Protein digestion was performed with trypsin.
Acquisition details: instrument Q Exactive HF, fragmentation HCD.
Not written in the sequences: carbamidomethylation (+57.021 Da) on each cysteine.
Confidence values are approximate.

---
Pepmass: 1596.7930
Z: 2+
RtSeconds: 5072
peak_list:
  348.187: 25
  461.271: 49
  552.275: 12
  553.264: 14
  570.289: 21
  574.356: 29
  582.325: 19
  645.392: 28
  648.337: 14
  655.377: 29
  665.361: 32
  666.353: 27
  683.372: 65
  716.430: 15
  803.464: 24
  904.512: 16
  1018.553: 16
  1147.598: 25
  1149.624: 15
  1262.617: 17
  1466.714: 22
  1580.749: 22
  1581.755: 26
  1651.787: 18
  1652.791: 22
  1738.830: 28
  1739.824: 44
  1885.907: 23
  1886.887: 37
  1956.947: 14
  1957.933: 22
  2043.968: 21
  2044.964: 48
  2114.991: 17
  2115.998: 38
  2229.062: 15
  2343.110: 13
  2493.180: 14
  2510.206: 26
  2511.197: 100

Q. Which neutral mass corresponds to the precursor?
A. Taking the proton mass 1.00728 off the m/z and then multiplying by 2 gives 3191.571 Da.

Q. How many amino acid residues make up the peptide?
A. The peptide is 32 residues long.

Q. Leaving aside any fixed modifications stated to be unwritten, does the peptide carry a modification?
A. No, none.

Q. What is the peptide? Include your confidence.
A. TPSIGNLPANLASAFSANGFDENTSAAILNSK
Chance of being right: 0.99
Next best: nothing close

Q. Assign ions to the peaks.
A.
- b7, 683.372
- y4, 461.271
- y20 iso1, 2044.964
- y17 iso1, 1739.824
- y21 iso1, 2115.998
- b7-H2O, 665.361
- y5, 574.356
- a7, 655.377
- y6, 645.392
- y17, 1738.830
- b7-NH3, 666.353
- y15 iso1, 1581.755
- y25, 2510.206
- y3, 348.187
- y11, 1147.598
- y8, 803.464
- y18, 1885.907
- y15, 1580.749
- y19 iso1, 1957.933
- y14, 1466.714
- y16 iso1, 1652.791
- b6, 570.289
- y20, 2043.968
- internal PSIGNL, 582.325
- y16, 1651.787
- y21, 2114.991
- y12, 1262.617
- y9, 904.512
- y10, 1018.553
- b12, 1149.624
- y7, 716.430
- y25-NH3, 2493.180
- y19, 1956.947
- b6-NH3, 553.264
- b6-H2O, 552.275

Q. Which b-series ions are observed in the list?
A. b6, b7 and b12.

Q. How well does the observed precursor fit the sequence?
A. -0.6 ppm, based on a calculated m/z of 1596.7940.

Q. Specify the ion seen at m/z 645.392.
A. The identity of the m/z 645.392 peak is y6: the last 6 residues (AILNSK), charge 1+.